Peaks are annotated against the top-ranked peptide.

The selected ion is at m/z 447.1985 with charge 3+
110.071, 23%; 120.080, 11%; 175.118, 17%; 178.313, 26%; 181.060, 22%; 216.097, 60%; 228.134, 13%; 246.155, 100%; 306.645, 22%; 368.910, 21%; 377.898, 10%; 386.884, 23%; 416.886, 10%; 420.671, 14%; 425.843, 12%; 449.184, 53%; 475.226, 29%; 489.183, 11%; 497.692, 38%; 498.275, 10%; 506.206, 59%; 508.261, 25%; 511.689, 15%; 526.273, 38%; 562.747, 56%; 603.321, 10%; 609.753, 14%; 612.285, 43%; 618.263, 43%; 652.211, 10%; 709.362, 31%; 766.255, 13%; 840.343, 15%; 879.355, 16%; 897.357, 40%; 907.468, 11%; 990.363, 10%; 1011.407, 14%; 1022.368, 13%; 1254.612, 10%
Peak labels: 246.155 is y(2), 216.097 is b(2), 506.206 is y(8)(2+), 562.747 is y(9)(2+), 449.184 is y(7)(2+), 612.285 is y(5), 618.263 is y(10)-17(2+), 897.357 is y(7), 497.692 is y(8)-17(2+), 475.226 is y(4), 110.071 is Imm-H, 306.645 is y(5)(2+), 175.118 is y(1), 879.355 is y(7)-18, 840.343 is y(6), 1011.407 is y(8), 420.671 is y(6)(2+), 228.134 is internal LN
Candidate: SQLNGC[Nethylmaleimide]HNDAR (confidence 0.99)
Modifications: N-ethylmaleimide on C6 | Calculated monoisotopic mass: 1338.5735 Da | Mass error: +0.1 ppm | Backbone bonds with an ion: 8 of 10 | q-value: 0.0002

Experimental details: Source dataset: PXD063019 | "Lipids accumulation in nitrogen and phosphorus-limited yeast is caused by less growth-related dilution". Species in the dataset: Yarrowia lipolytica and Rhodotorula toruloides. Experimental condition: strain: IFO0880; material: cells; method: label-free data-dependent acquisition, Orbitrap Fusion Lumos. Protein cleavage by trypsin. Ions fragmented via HCD.